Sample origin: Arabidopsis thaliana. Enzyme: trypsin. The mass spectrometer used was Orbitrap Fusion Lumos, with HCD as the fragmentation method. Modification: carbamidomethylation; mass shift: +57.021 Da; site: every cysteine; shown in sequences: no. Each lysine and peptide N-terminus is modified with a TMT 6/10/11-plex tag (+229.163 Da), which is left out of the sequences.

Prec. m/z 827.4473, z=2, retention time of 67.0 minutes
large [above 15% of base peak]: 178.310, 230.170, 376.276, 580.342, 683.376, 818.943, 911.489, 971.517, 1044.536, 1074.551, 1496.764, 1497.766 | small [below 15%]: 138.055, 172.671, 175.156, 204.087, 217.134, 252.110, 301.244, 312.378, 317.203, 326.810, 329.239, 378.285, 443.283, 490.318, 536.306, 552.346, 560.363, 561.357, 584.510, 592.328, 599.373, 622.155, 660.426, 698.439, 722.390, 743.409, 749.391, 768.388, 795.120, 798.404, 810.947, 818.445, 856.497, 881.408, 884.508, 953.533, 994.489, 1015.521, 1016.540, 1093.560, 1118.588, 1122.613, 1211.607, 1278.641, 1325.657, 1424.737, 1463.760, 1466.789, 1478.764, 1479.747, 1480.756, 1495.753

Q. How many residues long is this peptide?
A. It contains 9 residues.

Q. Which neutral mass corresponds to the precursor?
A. From (m/z − 1.00728) × 2 we get 1652.880 Da.

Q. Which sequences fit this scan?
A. VNHYLDFCK
P(correct): 0.99

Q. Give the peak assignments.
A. cleaved tag = 230.170, y1 = 376.276, y3 = 683.376, b3 = 580.342, y6 = 1074.551, p-18^2 13C = 818.943, b6 = 971.517, y5 = 911.489, p-18^2 = 818.445, b2 = 443.283, b1 = 329.239, a3 = 552.346, y4 = 798.404, a1 = 301.244, b4 = 743.409, y8 = 1325.657, y7 = 1211.607, y2 = 536.306, b5 = 856.497, b7 = 1118.588